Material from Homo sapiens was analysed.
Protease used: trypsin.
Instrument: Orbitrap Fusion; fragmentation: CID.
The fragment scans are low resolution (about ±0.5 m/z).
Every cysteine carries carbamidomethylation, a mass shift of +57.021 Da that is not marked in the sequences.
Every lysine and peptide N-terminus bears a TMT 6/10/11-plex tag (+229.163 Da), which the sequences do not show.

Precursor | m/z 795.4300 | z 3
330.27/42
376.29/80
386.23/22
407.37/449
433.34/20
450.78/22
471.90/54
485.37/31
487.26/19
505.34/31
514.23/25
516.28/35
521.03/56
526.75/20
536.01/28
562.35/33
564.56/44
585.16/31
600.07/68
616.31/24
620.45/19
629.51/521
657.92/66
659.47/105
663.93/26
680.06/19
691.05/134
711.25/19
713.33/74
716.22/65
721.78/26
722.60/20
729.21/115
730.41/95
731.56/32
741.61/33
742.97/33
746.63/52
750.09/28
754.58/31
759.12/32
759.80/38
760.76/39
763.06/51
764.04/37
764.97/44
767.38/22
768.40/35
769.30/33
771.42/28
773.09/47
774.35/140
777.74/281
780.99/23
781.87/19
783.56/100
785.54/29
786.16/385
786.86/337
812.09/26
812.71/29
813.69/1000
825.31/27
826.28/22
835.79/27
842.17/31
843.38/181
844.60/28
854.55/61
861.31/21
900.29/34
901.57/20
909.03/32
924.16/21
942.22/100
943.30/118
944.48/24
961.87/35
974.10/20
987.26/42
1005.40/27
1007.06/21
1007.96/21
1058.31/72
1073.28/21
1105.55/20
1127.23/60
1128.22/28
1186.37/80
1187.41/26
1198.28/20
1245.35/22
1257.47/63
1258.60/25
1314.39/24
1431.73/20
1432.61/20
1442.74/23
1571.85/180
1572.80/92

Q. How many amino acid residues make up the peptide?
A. The peptide has 20 residues.

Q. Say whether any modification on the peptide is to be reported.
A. No, none.

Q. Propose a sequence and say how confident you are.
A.
1. TNAITLGSAQAGQEPGPGEK	0.99

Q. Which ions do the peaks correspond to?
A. y1 (376.29), y2 (505.34), y3 (562.35), y4 (659.47), y5 (716.22), y6 (813.69), y6 2+ (407.37), y7 (942.22), y11 2+ (663.93), y13 2+ (742.97), y14 2+ (771.42), b3 (516.28), b6 (843.38), b13 (1442.74), b14 (1571.85), b14 2+ (786.16), b11 2+ or b4 (629.51), b14-H2O 2+ or b14-NH3 2+ (777.74), b14 iso1 (1572.80)

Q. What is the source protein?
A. Ras-related protein Rab-25 (RAB25, P57735), residues 187 to 206.

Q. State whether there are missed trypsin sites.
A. It has none.